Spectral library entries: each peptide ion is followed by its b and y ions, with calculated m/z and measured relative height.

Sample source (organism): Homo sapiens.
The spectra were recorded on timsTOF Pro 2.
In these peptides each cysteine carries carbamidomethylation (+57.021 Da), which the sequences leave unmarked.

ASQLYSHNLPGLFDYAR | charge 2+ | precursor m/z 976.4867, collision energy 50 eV
* [246.156, 41.2] <y2+>
* [287.135, 48.2] <b3+>
* [400.219, 100.0] <b4+>
* [409.219, 88.8] <y3+>
* [901.416, 45.3] <b8+>
* [938.473, 15.3] <y8+>
* [1014.500, 54.7] <b9+>
* [1165.600, 30.0] <y10+>
* [1389.691, 35.3] <y12+>

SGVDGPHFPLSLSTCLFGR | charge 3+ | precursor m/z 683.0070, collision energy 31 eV
* [492.293, 57.5] <y4+>
* [652.324, 63.5] <y5+>
* [699.366, 59.3] <y12++>
* [753.371, 25.1] <y6+>
* [797.358, 78.5] <b8+>
* [840.403, 100.0] <y7+>
* [902.446, 32.3] <y16++>
* [953.487, 40.1] <y8+>
* [1007.495, 43.1] <b10+>
* [1094.526, 29.3] <b11+>

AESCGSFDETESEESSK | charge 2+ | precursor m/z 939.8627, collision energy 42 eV
* [450.219, 94.2] <y4+>
* [579.262, 100.0] <y5+>
* [666.294, 66.4] <y6+>
* [1025.427, 76.9] <y9+>
* [1140.454, 18.3] <y10+>
* [1374.554, 77.9] <y12+>

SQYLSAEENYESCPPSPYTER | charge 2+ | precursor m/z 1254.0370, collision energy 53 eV
* [650.314, 95.3] <b6+>
* [665.325, 59.9] <y5+>
* [752.357, 59.0] <y6+>
* [849.410, 70.8] <y7+>
* [946.463, 81.9] <y8+>
* [1185.506, 100.0] <b10+>
* [1193.526, 60.6] <y10+>

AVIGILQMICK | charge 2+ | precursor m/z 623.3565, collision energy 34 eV
* [420.228, 50.7] <y3+>
* [551.268, 71.0] <y4+>
* [679.327, 100.0] <y5+>
* [792.411, 61.6] <y6+>
* [905.495, 65.2] <y7+>
* [962.516, 86.2] <y8+>
* [1075.600, 32.6] <y9+>

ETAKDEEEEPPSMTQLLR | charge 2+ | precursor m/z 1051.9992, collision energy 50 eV
* [674.299, 91.8] <b6+>
* [945.519, 96.9] <y8+>
* [1042.571, 62.3] <y9+>
* [1061.427, 100.0] <b9+>
* [1171.614, 76.5] <y10+>

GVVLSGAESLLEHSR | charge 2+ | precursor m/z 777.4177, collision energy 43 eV
* [256.166, 44.8] <b3+>
* [262.151, 77.9] <y2+>
* [369.250, 93.4] <b4+>
* [399.210, 61.0] <y3+>
* [456.282, 36.8] <b5+>
* [513.303, 70.6] <b6+>
* [528.253, 71.3] <y4+>
* [641.337, 24.3] <y5+>
* [754.421, 100.0] <y6+>
* [800.415, 50.0] <b9+>
* [841.453, 45.6] <y7+>
* [970.495, 68.4] <y8+>
* [1026.583, 83.8] <b11+>
* [1041.532, 46.3] <y9+>
* [1098.554, 83.8] <y10+>
* [1185.586, 7.4] <y11+>
* [1298.670, 63.2] <y12+>